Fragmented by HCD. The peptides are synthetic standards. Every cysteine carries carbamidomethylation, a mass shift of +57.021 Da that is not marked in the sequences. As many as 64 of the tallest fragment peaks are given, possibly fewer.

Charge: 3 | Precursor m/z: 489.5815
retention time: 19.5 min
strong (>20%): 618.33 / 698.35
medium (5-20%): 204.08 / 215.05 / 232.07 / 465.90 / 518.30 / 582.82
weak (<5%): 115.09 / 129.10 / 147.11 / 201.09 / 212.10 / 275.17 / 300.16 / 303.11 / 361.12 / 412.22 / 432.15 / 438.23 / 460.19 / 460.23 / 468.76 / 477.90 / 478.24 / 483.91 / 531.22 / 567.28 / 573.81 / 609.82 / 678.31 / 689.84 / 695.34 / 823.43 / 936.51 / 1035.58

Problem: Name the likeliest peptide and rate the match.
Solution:
#1 ACAEVIKQEYQK - 99%

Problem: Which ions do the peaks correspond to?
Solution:
147.11,y1
275.17,y2
438.23,y3
567.28,y4
695.34,y5
823.43,y6
412.22,y6^2
936.51,y7
468.76,y7^2
1035.58,y8
518.30,y8^2
582.82,y9^2
618.33,y10^2
698.35,y11^2
465.90,y11^3
232.07,b2
303.11,b3
432.15,b4
531.22,b5
129.10,y1-H2O
678.31,y5-NH3
573.81,y9-H2O^2
609.82,y10-NH3^2
689.84,y11-NH3^2
204.08,a2
483.91,prec-NH3^3
201.09,int(AE)
300.16,int(AEV)
361.12,int(CAE)
460.19,int(CAEV)